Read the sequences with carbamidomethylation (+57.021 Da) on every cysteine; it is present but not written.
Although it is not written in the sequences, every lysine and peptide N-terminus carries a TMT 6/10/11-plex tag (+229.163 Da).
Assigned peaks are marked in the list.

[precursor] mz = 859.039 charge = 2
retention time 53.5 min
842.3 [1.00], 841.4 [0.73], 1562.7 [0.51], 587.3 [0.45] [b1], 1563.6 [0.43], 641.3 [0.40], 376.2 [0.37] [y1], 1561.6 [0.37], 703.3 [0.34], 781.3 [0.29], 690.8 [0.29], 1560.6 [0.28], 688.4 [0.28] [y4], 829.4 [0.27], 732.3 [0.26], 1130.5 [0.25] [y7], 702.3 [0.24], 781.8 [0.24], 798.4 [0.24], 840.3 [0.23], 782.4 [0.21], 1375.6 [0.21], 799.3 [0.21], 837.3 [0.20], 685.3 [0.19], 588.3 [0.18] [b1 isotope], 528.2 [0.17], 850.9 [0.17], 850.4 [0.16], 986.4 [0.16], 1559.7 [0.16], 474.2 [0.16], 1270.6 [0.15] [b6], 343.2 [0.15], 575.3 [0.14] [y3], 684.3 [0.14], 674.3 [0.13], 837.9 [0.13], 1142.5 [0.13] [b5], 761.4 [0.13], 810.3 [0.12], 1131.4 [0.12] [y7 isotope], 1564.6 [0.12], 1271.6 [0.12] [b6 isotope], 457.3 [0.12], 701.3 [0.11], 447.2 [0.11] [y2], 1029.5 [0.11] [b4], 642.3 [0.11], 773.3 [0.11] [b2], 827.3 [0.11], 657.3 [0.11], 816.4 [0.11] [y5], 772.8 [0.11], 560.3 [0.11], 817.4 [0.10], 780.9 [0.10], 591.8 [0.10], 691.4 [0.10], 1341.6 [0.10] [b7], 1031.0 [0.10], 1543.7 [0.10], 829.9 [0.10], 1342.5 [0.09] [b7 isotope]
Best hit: KWQQLQAK (99%)
PTMs: only the fixed ones
Elemental formula: C71[13C]12H136N17[15N]3O18
Theoretical neutral mass: 1716.0655 Da
Backbone bonds with an ion: 7 of 7
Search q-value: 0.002
Order not shown by the fragments: none

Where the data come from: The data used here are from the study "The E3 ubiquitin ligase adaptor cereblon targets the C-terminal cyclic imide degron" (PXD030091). Species in the dataset: Homo sapiens and Bos taurus. Sample conditions: strain: MM.1S; material: cells. Protease used: trypsin. Precursors were fragmented using CID; instrument: Orbitrap Fusion Lumos. Fragment m/z values are accurate only to about 0.5.